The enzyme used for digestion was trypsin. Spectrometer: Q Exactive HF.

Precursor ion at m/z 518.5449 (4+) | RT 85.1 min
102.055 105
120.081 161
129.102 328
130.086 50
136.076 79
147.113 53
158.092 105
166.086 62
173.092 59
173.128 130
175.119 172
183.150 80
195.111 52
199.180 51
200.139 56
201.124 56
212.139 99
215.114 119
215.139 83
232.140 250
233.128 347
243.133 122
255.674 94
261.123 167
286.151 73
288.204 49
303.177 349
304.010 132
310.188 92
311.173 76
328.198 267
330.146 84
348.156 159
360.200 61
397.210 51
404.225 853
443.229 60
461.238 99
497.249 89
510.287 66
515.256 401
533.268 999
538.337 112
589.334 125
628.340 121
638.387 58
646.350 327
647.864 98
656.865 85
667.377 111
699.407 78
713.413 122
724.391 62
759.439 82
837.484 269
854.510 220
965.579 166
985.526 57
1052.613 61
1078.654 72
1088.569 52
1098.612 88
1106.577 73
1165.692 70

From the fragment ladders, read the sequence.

Precursor m/z = 518.5449, charge = 4+, neutral mass = 2070.150 Da.

The y series goes from the C-terminus, and its starting value is water plus a proton (19.018):
y1 175.119: +156.101 = R
y2 232.140: +57.021 = G
y3 303.177: +71.037 = A
y4 404.225: +101.048 = T
y5 533.268: +129.043 = E
y6 646.350: +113.082 = L/I
y7 759.439: +113.089 = L/I
y? 1106.577: +347.138 = an open gap
The whole peptide (MH+) lies 964.58 above the last y ion, matching an open gap

b ladder, read from the N-terminal end, beginning with a proton (1.007):
b2 200.139: +199.132 = possibly A + K
b3 328.198: +128.059 = Q
b5 538.337: +210.139 = possibly L/I + P
b6 667.377: +129.040 = E
b7 724.391: +57.014 = G
b8 837.484: +113.093 = L/I
b9 965.579: +128.095 = K

These singly charged ions give only part of the sequence: [199.132]Q[210.139]EGLK[347.138]LLETAGR. Each L may be isoleucine.

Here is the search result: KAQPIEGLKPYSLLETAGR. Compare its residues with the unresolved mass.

KA weighs 199.132, for the gap of 199.132.
PI weighs 210.137, for the gap of 210.139.
PYS weighs 347.148, for the gap of 347.138.
Whole peptide: calculated 2070.147 Da, measured 2070.150.

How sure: 99%
Marked peaks: immonium E = 102.055, immonium Y = 136.076, y1-NH3 = 158.092, TA internal = 173.092, SL-CO internal = 173.128, y1 = 175.119, b2 = 200.139, SL internal = 201.124, y2-NH3 = 215.114, IE-CO internal = 215.139, y2 = 232.140, PY-CO internal = 233.128, IE internal = 243.133, PY internal = 261.123, y3-NH3 = 286.151, y3 = 303.177, b3-H2O = 310.188, b3-NH3 = 311.173, b3 = 328.198, PYS-H2O internal = 330.146, PYS internal = 348.156, PIEG internal = 397.210, y4 = 404.225, PYSL internal = 461.238, y5-H2O = 515.256, y5 = 533.268, b5 = 538.337, y6-H2O = 628.340, PIEGLK internal = 638.387, y6 = 646.350, b12-H2O++ = 647.864, b12++ = 656.865, b6 = 667.377, b13++ = 713.413, b7 = 724.391, y7 = 759.439, b8 = 837.484, b9 = 965.579, y10-H2O = 1088.569, y10 = 1106.577